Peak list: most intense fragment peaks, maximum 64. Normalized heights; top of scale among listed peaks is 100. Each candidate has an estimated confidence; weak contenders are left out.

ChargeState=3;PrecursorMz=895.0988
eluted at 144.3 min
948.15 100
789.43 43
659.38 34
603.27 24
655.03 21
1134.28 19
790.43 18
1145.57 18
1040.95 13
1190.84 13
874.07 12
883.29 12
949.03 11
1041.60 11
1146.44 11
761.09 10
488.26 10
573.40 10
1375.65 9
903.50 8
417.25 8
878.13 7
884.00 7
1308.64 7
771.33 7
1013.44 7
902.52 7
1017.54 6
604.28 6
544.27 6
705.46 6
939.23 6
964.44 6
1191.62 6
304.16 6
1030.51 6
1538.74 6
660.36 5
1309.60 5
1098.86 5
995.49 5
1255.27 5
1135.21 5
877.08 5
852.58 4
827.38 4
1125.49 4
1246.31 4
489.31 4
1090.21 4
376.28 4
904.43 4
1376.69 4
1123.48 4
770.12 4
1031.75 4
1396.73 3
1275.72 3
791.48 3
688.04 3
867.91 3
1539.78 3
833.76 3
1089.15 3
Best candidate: (+229.16)-SNLDPFNQYTEDQIWDALER (0.99)
Mass error: -0.7 ppm
Matched intensity: 72%
Species: Homo sapiens
Neutral mass: 2682.275 Da
Stretches of unproven order: S1-L3, Q8-Y9, E11-D12
Fragment ions:
304.16,y2
417.25,y3
488.26,y4
489.31,y4 13C
544.27,b3
573.40,y9²⁺ or b8²⁺
603.27,y5
604.28,y5 13C
655.03,b9²⁺
659.38,b4
660.36,b4 13C
705.46,b10²⁺
761.09,b11-H2O²⁺ or y12-H2O²⁺
771.33,y6-H2O
789.43,y6
790.43,y6 13C
827.38,b12²⁺
902.52,y7
903.50,b6
904.43,b6 13C
948.15,b14²⁺
964.44,y15²⁺
1017.54,b7
1030.51,y8
1040.95,b15²⁺
1134.28,b17²⁺
1145.57,y9 or b8
1190.84,b18²⁺
1255.27,b19²⁺
1308.64,b9
1309.60,b9 13C
1375.65,y11
1376.69,y11 13C

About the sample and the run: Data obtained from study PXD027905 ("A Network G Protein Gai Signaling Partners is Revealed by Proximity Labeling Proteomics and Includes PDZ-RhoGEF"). The origin of the sample is Homo sapiens. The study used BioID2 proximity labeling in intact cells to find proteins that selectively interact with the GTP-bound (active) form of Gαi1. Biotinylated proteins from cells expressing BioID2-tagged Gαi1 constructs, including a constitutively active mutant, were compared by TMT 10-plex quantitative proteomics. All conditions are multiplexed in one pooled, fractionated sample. Proteins were digested with trypsin. Spectra from Orbitrap Fusion, fragmentation method CID. Fragment tolerance: 0.5 m/z.